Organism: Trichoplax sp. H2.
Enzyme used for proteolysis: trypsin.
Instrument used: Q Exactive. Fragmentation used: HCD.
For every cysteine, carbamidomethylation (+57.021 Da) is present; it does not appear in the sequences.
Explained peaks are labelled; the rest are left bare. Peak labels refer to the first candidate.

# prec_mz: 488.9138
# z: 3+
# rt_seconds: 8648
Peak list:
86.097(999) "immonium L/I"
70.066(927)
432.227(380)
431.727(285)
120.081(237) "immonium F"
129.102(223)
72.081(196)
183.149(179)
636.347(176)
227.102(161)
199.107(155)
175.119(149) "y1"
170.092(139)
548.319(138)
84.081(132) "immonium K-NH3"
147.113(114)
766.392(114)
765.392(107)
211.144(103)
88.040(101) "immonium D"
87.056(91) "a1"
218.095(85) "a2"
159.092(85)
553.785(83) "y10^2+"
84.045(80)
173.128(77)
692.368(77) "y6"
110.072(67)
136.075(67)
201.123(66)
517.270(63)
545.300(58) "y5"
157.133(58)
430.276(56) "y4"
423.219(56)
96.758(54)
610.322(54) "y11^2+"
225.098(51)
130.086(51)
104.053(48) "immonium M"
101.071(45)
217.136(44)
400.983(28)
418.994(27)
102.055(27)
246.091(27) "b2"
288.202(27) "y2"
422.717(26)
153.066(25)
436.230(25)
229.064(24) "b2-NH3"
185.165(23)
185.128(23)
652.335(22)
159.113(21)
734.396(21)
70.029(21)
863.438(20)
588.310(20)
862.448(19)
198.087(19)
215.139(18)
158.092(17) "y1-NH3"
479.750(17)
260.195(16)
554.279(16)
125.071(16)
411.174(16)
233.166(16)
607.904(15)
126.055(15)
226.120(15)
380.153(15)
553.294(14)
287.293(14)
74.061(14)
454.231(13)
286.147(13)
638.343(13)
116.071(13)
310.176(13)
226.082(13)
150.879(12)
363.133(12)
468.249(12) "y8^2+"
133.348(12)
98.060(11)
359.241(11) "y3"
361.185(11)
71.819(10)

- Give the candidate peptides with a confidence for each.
  * NMLGNDKFDAAIR (prob. 0.99)

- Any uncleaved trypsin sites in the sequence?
  Uncut after K7; total 1.

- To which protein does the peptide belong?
  glutamyl aminopeptidase (TRIADDRAFT_63839, B3RUZ0, Trichoplax adhaerens), residues 482 to 494.